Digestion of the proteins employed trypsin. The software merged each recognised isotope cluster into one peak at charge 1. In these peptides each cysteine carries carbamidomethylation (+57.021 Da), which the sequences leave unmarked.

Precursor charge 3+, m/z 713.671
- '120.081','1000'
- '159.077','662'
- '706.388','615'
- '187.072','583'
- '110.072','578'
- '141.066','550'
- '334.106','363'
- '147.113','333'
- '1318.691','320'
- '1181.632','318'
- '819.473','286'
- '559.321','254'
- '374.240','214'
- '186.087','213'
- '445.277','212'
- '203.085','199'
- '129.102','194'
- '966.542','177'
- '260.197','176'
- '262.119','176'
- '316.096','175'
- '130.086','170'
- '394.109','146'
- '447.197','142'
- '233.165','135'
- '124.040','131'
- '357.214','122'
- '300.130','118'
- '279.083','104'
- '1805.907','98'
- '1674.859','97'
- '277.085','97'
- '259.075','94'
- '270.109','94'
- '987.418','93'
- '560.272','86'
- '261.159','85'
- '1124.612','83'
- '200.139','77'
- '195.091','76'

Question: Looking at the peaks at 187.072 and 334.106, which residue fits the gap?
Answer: The residue matching the gap of 147.034 is methionine (M) with oxidation, residue mass 147.035.

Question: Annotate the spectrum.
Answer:
imm. H	110.07
imm. F	120.08
y1-H2O	129.10
y1-NH3	130.09
y1	147.11
a2	159.08
int(NA)	186.09
b2	187.07
int(HG)	195.09
int(FL-CO)	233.17
int(EM(ox)-H2O)	259.08
y2	260.20
int(FL)	261.16
int(FN)	262.12
b3-CH4SO	270.11
int(EM(ox))	277.09
int(M(ox)M)	279.08
int(NAN)	300.13
b3-H2O	316.10
b3	334.11
y3-NH3	357.21
y3	374.24
int(M(ox)MD)	394.11
y4	445.28
int(FNAN)	447.20
y5	559.32
y6	706.39
y7	819.47
y8	966.54
y10	1124.61
y11	1181.63
y12	1318.69
y15	1674.86
y16	1805.91

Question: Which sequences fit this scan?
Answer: GEM(ox)MDLQHGSAFLFNANIK
How sure: very likely, 95%